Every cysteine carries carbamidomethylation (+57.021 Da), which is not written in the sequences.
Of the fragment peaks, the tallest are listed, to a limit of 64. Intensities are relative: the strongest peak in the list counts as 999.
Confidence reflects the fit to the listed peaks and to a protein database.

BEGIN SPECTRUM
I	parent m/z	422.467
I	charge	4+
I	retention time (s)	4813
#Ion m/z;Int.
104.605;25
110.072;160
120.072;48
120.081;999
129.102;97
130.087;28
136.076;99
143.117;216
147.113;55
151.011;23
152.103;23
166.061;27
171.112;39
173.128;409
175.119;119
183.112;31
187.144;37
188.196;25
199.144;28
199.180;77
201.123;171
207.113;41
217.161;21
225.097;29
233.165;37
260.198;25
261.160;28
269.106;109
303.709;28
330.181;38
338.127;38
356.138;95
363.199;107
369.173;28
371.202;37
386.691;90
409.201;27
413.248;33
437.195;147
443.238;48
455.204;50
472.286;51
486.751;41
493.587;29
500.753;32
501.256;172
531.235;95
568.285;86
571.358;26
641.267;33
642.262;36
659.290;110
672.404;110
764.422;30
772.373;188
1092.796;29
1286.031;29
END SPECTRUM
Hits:
  MHSVLFSILQCHSK | 99%
Molecular formula: C74H119N21O20S2; Cleavages seen: 11 of 13; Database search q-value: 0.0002; From protein: URB2 ribosome biogenesis 2 homolog (S. cerevisiae) (Urb2, E9Q7L1); Residues: 1370-1383; Neutral mass: 1685.839 Da
Peak annotations:
mz,ion
147.11,y1
371.20,y3
531.24,y4
659.29,y5
772.37,y6
386.69,y6^2+
443.24,y7^2+
486.75,y8^2+
269.11,b2
356.14,b3
455.20,b4
568.29,b5
129.10,y1-18
130.09,y1-17
642.26,y5-17
338.13,b3-18
437.20,b4-18
173.13,internal SI-28
183.11,internal SI-18
201.12,internal SI
225.10,internal HS
233.17,internal LF-28
261.16,internal LF
110.07,immonium H
120.08,immonium F

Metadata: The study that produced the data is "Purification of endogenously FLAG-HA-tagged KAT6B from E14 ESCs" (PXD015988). Species of origin: Mus musculus. Endogenous KAT6B was tagged at its N-terminus with FLAG-HA by CRISPR editing in mouse E14 embryonic stem cells, and KAT6B with its associated proteins was purified from nuclear extract by anti-FLAG affinity purification to identify interaction partners. Three replicate purifications were analysed. The proteins had been digested by trypsin. The measurements used Orbitrap Fusion Lumos as the mass spectrometer and HCD for fragmentation.